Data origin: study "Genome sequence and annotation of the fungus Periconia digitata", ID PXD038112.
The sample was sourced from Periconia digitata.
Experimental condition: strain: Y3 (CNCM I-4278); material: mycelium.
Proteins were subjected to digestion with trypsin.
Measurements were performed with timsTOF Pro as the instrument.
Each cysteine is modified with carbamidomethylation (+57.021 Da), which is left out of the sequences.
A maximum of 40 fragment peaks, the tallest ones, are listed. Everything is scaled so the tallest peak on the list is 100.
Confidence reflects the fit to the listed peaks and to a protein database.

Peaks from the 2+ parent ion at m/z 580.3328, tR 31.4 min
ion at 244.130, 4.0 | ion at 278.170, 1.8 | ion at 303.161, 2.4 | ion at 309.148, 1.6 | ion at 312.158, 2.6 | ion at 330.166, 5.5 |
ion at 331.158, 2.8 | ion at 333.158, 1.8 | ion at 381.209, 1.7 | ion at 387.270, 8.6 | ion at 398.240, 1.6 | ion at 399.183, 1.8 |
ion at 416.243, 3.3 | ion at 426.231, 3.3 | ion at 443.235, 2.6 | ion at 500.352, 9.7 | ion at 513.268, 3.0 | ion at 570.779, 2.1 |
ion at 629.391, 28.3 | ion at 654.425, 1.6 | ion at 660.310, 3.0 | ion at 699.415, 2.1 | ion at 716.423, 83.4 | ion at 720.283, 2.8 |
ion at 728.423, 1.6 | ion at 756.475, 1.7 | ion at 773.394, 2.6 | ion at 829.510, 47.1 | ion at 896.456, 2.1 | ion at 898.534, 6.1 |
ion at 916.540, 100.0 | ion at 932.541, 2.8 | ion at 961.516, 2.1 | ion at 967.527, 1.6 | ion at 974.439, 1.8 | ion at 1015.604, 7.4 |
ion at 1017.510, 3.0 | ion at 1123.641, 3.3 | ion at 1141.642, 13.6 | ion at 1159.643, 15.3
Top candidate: SGVSLSEIIVR [near certain]
Theoretical neutral mass: 1158.6608 Da; Error: -8.4 ppm; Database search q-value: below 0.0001; Measured neutral mass: 1158.651 Da
Peaks accounted for:
| m/z | ion |
|---|---|
| 916.540 | y(8) |
| 716.423 | y(6) |
| 829.510 | y(7) |
| 629.391 | y(5) |
| 500.352 | y(4) |
| 387.270 | y(3) |
| 1015.604 | y(9) |
| 898.534 | y(8)-H2O |
| 244.130 | b(3) |
| 426.231 | b(5)-H2O |
| 660.310 | b(7) |
| 513.268 | b(6)-H2O |
| 331.158 | b(4) |
| 773.394 | b(8) |
| 303.161 | a(4) |
| 967.527 | b(10)-H2O |